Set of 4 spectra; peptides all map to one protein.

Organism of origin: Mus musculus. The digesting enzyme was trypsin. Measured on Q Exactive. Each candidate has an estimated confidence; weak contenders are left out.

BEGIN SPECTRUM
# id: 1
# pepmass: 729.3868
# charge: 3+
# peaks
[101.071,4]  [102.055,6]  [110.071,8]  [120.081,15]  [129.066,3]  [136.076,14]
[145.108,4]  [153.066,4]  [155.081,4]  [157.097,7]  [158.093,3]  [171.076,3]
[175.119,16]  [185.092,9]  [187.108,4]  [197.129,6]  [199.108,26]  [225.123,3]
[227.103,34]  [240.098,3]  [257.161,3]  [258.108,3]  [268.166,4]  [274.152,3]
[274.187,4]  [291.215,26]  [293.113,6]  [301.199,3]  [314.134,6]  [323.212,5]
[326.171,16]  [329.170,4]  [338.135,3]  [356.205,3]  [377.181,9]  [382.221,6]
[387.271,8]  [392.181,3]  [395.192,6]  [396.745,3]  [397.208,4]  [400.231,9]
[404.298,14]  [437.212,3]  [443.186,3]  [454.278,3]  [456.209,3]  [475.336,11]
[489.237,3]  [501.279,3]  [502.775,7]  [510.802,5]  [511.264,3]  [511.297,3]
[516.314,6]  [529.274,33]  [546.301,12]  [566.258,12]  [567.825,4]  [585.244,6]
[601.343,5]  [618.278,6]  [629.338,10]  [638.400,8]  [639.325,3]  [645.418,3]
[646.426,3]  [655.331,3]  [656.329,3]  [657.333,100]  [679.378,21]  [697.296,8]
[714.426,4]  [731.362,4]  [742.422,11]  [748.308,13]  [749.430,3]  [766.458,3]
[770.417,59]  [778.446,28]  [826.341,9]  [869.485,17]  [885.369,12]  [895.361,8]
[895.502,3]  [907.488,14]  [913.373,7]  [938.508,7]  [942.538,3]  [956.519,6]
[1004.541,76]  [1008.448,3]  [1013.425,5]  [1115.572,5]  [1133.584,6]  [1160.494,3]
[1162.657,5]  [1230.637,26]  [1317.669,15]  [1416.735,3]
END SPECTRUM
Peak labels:
- y1, 175.119
- y2, 274.187
- y3, 387.271
- y4, 516.314
- y5, 679.378
- y6, 778.446
- y7, 907.488
- y8, 1004.541
- y8²⁺, 502.775
- y9, 1133.584
- y10, 1230.637
- y11, 1317.669
- y12, 1416.735
- b3, 400.231
- b4, 529.274
- b5, 657.333
- b6, 770.417
- b7, 869.485
- b8, 956.519
- y1-NH3, 158.093
- y2-NH3, 257.161
- y9-H2O, 1115.572
- b3-H2O, 382.221
- b4-H2O, 511.264
- b5-H2O, 639.325
- b8-H2O, 938.508
- a4, 501.279
- a5, 629.338
- a6, 742.422
- internal SP-CO, 157.097
- internal SP, 185.092
- internal VS, 187.108
- internal PT, 199.108
- internal PE, 227.103
- internal EQ-H2O, 240.098
- internal EQ, 258.108
- internal YE, 293.113
- internal SPE, 314.134
- internal PEV, 326.171
- internal EVY, 392.181
- internal PTEQ, 456.209
- internal PEVY, 489.237
- internal PEVYE, 618.278
- internal PEVYEI, 731.362
- Q immonium, 101.071
- E immonium, 102.055
- Y immonium, 136.076
- intact tag, 145.108
Top candidate: (itraq4)-GPTEQLVSPEPEVYEIVR, 0.99

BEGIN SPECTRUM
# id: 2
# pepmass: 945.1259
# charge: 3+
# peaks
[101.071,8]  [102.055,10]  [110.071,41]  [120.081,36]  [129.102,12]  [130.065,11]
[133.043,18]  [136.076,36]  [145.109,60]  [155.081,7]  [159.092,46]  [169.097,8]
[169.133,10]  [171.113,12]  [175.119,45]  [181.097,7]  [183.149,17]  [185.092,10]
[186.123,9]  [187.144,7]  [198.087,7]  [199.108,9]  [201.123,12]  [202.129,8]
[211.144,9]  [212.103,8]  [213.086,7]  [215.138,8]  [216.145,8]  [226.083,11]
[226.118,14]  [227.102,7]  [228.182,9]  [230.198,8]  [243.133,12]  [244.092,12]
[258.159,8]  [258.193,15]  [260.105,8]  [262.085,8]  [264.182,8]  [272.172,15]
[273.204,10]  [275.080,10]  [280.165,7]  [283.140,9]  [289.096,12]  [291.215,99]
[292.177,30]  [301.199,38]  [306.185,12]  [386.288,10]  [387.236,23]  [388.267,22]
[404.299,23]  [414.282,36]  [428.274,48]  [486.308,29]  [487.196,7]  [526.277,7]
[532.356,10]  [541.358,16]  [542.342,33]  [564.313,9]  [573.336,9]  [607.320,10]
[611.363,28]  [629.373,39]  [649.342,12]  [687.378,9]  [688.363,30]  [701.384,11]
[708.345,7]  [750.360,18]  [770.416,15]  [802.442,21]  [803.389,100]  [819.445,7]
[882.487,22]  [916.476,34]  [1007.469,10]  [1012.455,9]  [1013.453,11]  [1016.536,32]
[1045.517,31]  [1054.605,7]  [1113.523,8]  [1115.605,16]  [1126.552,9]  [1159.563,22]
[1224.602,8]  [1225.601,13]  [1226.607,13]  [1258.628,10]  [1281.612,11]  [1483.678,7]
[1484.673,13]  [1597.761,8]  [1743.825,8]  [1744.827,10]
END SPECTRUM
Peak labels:
- y1, 291.215
- y2, 428.274
- y3, 541.358
- y4, 701.384
- y5, 802.442
- y7, 1016.536
- y8, 1115.605
- b1, 258.193
- b2, 387.236
- b3, 486.308
- b4, 573.336
- b5, 688.363
- b6, 803.389
- b7, 916.476
- b8, 1045.517
- b9, 1159.563
- b10, 1258.628
- y1-H2O, 273.204
- a1, 230.198
- E immonium, 102.055
- H immonium, 110.071
- C(cam) immonium, 133.043
- W immonium, 159.092
- intact tag, 145.109
Top candidate: (itraq4)-LEVSDDLENVC(cam)NWVVDTC(cam)LHK(itraq4), 0.99

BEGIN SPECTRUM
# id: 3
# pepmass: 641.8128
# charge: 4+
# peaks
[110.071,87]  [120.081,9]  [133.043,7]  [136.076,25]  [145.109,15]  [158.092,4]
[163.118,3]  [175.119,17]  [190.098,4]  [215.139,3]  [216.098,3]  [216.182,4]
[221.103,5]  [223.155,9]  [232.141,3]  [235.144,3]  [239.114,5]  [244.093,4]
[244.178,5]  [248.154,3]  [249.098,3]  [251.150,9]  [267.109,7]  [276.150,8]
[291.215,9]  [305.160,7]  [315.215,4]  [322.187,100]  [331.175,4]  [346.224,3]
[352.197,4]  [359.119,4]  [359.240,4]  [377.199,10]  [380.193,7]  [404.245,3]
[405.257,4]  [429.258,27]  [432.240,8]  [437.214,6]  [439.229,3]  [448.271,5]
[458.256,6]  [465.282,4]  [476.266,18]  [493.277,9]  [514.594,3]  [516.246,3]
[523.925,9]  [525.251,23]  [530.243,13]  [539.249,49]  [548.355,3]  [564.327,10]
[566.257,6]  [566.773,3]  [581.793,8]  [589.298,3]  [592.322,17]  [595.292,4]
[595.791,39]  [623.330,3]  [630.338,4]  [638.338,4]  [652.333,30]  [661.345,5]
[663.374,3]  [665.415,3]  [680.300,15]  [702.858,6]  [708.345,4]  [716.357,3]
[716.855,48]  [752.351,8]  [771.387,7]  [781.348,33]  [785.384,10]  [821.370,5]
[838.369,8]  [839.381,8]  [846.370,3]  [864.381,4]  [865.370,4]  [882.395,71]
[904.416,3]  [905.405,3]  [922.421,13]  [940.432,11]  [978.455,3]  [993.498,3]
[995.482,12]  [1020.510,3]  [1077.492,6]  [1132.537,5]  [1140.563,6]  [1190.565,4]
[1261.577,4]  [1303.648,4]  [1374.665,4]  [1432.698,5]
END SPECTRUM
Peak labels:
- y1, 175.119
- y2, 322.187
- y3, 437.214
- y4, 566.257
- y5, 680.300
- y6, 781.348
- y7, 882.395
- y8, 995.482
- y9, 1132.537
- y9²⁺, 566.773
- y10, 1261.577
- y11, 1374.665
- b1, 244.178
- b2, 315.215
- b3, 429.258
- b4, 592.322
- b5, 752.351
- b6, 839.381
- b7, 940.432
- b8, 1077.492
- b8²⁺, 539.249
- b9, 1190.565
- b9²⁺, 595.791
- b10, 1303.648
- b10²⁺, 652.333
- b11, 1432.698
- b11²⁺, 716.855
- b12²⁺, 785.384
- b12³⁺, 523.925
- y1-NH3, 158.092
- y2-NH3, 305.160
- y7-H2O, 864.381
- y7-NH3, 865.370
- y8-NH3, 978.455
- b6-H2O, 821.370
- b7-H2O, 922.421
- b8-H2O²⁺, 530.243
- b11-NH3²⁺, 708.345
- a1, 216.182
- a4, 564.327
- internal IT, 215.139
- internal TN, 216.098
- internal TH-H2O, 221.103
- internal HL-CO, 223.155
- internal TH, 239.114
- internal NE, 244.093
- internal EH-H2O, 249.098
- internal HL, 251.150
- internal EH, 267.109
- internal THL, 352.197
- internal NED, 359.119
- internal LEH, 380.193
- internal STHL, 439.229
- internal THLL, 465.282
- internal HLLE, 493.277
- H immonium, 110.071
- F immonium, 120.081
- C(cam) immonium, 133.043
- Y immonium, 136.076
- intact tag, 145.109
Top candidate: (itraq4)-VANYC(cam)STHLLEHITTNEDFR, 0.99

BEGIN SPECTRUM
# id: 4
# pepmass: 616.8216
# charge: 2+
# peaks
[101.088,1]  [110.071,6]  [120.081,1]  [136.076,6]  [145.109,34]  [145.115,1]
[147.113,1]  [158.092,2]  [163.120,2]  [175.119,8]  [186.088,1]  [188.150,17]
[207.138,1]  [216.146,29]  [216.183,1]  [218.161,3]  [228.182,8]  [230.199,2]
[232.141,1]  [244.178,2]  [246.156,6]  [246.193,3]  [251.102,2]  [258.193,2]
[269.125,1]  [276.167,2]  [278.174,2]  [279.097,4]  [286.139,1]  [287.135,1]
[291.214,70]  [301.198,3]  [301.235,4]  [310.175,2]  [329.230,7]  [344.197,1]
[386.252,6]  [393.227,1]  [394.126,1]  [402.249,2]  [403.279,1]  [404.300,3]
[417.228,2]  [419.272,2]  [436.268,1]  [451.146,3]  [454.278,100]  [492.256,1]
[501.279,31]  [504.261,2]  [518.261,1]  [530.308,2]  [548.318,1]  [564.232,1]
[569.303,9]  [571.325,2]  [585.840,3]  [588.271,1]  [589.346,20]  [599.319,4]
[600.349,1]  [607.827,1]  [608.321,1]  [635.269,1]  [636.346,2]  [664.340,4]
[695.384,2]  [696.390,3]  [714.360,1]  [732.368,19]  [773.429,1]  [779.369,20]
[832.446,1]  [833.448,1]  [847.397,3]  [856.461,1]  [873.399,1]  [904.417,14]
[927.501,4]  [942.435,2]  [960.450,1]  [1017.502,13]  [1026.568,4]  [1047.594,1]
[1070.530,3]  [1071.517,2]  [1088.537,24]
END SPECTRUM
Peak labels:
- y1, 291.214
- y2, 454.278
- y3, 569.303
- y4, 732.368
- y5, 847.397
- y6, 904.417
- y7, 1017.502
- b1, 216.146
- b2, 329.230
- b3, 386.252
- b4, 501.279
- b5, 664.340
- b6, 779.369
- b7, 942.435
- y2-H2O, 436.268
- y4-H2O, 714.360
- a1, 188.150
- a2, 301.235
- a5, 636.346
- internal DY-CO, 251.102
- internal DY, 279.097
- internal LGD, 286.139
- internal DYD, 394.126
- internal GDYD, 451.146
- Y immonium, 136.076
- intact tag, 145.109
Top candidate: (itraq4)-ALGDYDYK(itraq4), 0.99

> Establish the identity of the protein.
Protein phosphatase 1B (Ppm1b, P36993).

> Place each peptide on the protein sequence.
VANYCSTHLLEHITTNEDFR (67-86), ALGDYDYK (201-208), GPTEQLVSPEPEVYEIVR (214-231), LEVSDDLENVCNWVVDTCLHK (262-282).

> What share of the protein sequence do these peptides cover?
67 of 390 residues; coverage 17%.